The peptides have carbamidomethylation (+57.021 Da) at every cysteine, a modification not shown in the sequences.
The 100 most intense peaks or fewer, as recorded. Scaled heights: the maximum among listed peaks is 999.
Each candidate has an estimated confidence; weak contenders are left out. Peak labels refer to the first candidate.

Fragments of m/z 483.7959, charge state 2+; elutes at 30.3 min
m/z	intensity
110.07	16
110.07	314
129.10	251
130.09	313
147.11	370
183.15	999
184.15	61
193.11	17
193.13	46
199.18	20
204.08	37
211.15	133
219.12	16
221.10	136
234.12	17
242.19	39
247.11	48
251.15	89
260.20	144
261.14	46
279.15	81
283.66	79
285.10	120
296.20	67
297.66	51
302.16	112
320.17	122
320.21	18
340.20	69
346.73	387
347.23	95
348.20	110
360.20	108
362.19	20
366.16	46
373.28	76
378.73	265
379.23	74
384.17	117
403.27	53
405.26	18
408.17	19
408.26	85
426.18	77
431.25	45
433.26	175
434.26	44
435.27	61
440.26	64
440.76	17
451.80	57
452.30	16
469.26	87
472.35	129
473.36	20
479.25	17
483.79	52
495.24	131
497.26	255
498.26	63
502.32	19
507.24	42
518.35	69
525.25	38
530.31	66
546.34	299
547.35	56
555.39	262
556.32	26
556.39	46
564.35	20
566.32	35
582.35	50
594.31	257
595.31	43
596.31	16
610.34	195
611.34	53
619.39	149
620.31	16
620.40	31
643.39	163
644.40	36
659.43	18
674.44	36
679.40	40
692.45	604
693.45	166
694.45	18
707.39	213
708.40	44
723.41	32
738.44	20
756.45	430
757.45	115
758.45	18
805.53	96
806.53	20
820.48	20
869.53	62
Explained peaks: Imm-H (110.07), y1-H2O (129.10), y1-NH3 (130.09), y1 (147.11), a2 (183.15), a2 iso1 (184.15), b2-H2O (193.13), b2 (211.15), internal-M(+15.99)V-CO (219.12), y2-H2O (242.19), internal-M(+15.99)V (247.11), internal-IH (251.15), y2 (260.20), internal-HM(+15.99) (285.10), b5 2+ (297.66), a3 (320.21), y6-CH4SO 2+ (346.73), y6-CH4SO 2+ iso1 (347.23), b3 (348.20), internal-M(+15.99)VL (360.20), y3 (373.28), y6 2+ (378.73), y6 2+ iso1 (379.23), internal-HM(+15.99)V (384.17), y7-CH4SO 2+ (403.27), b4-CH4SO (431.25), y7 2+ (435.27), parent-CH4SO 2+ (451.80), parent-CH4SO 2+ iso1 (452.30), y4 (472.35), y4 iso1 (473.36), parent 2+ (483.79), b4 (495.24), internal-IHM(+15.99)V (497.26), internal-IHM(+15.99)V iso1 (498.26), b5-CH4SO (530.31), y5-CH4SO (555.39), y5-CH4SO iso1 (556.39), a5 (566.32), b5 (594.31), b5 iso1 (595.31), y5 (619.39), b6-CH4SO (643.39), b6-CH4SO iso1 (644.40), a6 (679.40), y6-CH4SO (692.45), y6-CH4SO iso1 (693.45), y6-CH4SO iso2 (694.45), b6 (707.39), b6 iso1 (708.40), y6 (756.45), y6 iso1 (757.45), y6 iso2 (758.45), y7-CH4SO (805.53), y7-CH4SO iso1 (806.53), b7 (820.48), y7 (869.53)
Top candidate: PIHM(+15.99)VLIK
ID confidence: firm, 99%
Molecular formula: C45H79N11O10S; Monoisotopic mass: 965.5732 Da; Precursor error: +4.2 ppm; Share of listed intensity explained: 76%; Bond coverage: 7 of 7; Protein match: Centrosomal protein of 76 kDa (CEP76, Q8TAP6); Residues: 191-198; Measured neutral mass: 965.577 Da; Order taken from the database: none

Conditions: The sample material stems from Homo sapiens. Which fragmentation method? HCD.